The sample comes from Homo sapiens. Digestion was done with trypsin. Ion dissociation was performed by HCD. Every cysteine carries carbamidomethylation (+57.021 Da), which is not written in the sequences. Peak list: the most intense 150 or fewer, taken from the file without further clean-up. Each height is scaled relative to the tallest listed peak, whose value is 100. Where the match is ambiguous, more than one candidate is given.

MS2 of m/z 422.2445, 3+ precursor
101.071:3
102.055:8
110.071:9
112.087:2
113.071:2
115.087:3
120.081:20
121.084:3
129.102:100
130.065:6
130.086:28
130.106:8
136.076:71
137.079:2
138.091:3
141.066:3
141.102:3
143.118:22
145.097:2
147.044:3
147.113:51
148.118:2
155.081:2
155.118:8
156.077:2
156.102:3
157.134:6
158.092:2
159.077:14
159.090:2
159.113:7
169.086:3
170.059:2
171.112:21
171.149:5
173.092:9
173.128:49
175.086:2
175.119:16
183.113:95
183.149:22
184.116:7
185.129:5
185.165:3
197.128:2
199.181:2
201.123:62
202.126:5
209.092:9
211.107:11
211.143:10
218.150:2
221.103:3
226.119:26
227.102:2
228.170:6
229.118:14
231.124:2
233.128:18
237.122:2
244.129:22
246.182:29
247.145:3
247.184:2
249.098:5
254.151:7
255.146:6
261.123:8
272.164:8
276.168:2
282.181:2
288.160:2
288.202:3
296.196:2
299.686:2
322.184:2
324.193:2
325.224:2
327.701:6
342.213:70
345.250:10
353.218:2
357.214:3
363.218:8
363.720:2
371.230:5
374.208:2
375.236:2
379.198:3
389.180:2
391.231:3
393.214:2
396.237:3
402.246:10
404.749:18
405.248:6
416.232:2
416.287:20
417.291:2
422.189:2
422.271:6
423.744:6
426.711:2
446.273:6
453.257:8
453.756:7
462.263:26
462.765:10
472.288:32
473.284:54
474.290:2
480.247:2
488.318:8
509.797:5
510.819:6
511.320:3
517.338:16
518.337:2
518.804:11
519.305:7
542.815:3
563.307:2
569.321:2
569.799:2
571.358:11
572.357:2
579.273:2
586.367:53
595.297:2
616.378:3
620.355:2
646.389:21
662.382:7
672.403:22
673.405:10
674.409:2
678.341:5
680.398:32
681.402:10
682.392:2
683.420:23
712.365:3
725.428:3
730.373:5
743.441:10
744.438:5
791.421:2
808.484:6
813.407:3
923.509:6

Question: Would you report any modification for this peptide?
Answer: None to report.

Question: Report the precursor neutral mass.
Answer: (m/z − 1.00728) × 3 = 1263.712 Da.

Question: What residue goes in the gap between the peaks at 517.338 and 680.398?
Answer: The residue mass of tyrosine (Y) is 163.063, which matches the gap of 163.060.

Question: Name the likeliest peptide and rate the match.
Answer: EVIDKYTAVVK
Match probability: 99%

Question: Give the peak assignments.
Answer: 102.055 = a1, 129.102 = y1-H2O, 130.086 = y1-NH3, 130.106 = y1-H2O+i, 136.076 = Y immonium, 137.079 = Y immonium+i, 147.113 = y1, 148.118 = y1+i, 173.128 = y3²⁺, 201.123 = a2, 202.126 = a2+i, 211.107 = b2-H2O, 228.170 = y2-H2O, 229.118 = b2, 246.182 = y2, 247.184 = y2+i, 324.193 = b3-H2O, 345.250 = y3, 357.214 = int IDK, 371.230 = int TAVV, 393.214 = int KYT, 396.237 = y7-NH3²⁺, 404.749 = y7²⁺, 405.248 = y7²⁺+i, 416.287 = y4, 417.291 = y4+i, 453.257 = y8-H2O²⁺, 453.756 = y8-H2O²⁺+i, 462.263 = y8²⁺, 462.765 = y8²⁺+i, 509.797 = y9-H2O²⁺, 517.338 = y5, 518.337 = y5+i, 518.804 = y9²⁺, 519.305 = y9²⁺+i, 662.382 = y6-H2O, 680.398 = y6, 681.402 = y6+i, 730.373 = b6-H2O, 808.484 = y7, 923.509 = y8

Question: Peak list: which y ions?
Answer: y1, y2, y3, y4, y5, y6, y7, y8 and y9.

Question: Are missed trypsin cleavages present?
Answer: 1, located after K5.

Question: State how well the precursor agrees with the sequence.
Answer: +3.3 ppm, based on a calculated m/z of 422.2431.

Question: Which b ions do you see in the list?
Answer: b2.